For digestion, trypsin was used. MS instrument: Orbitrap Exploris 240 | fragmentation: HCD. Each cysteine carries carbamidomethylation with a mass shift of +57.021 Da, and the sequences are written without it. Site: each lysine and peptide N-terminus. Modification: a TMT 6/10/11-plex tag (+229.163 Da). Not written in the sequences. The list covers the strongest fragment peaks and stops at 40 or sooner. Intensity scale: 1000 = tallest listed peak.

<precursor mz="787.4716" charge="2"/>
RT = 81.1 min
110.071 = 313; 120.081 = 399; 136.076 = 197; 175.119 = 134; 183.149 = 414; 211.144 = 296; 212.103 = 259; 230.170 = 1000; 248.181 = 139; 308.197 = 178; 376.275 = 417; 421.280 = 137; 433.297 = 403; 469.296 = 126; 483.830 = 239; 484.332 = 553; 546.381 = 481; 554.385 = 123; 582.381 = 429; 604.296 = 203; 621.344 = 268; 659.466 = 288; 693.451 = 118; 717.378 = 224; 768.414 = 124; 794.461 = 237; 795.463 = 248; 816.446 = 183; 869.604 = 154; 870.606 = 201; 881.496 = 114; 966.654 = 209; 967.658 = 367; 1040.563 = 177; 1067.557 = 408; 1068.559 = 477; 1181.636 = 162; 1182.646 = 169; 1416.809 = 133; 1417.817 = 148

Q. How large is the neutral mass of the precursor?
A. That works out to 1572.929 Da: (m/z − 1.00728) × 2.

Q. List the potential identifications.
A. YLDFIFAVK [99%]

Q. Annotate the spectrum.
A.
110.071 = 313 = ?; 120.081 = 399 = F immonium; 136.076 = 197 = Y immonium; 175.119 = 134 = ?; 183.149 = 414 = ?; 211.144 = 296 = ?; 212.103 = 259 = ?; 230.170 = 1000 = tag ion; 248.181 = 139 = ?; 308.197 = 178 = ?; 376.275 = 417 = y1; 421.280 = 137 = ?; 433.297 = 403 = ?; 469.296 = 126 = ?; 483.830 = 239 = ?; 484.332 = 553 = ?; 546.381 = 481 = y3; 554.385 = 123 = ?; 582.381 = 429 = ?; 604.296 = 203 = ?; 621.344 = 268 = b3; 659.466 = 288 = ?; 693.451 = 118 = y4; 717.378 = 224 = ?; 768.414 = 124 = b4; 794.461 = 237 = ?; 795.463 = 248 = ?; 816.446 = 183 = ?; 869.604 = 154 = ?; 870.606 = 201 = ?; 881.496 = 114 = b5; 966.654 = 209 = ?; 967.658 = 367 = ?; 1040.563 = 177 = ?; 1067.557 = 408 = ?; 1068.559 = 477 = ?; 1181.636 = 162 = ?; 1182.646 = 169 = ?; 1416.809 = 133 = ?; 1417.817 = 148 = ?

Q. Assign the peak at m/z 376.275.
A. That's y1 at m/z 376.275, in other words the last residue (K), charge 1+.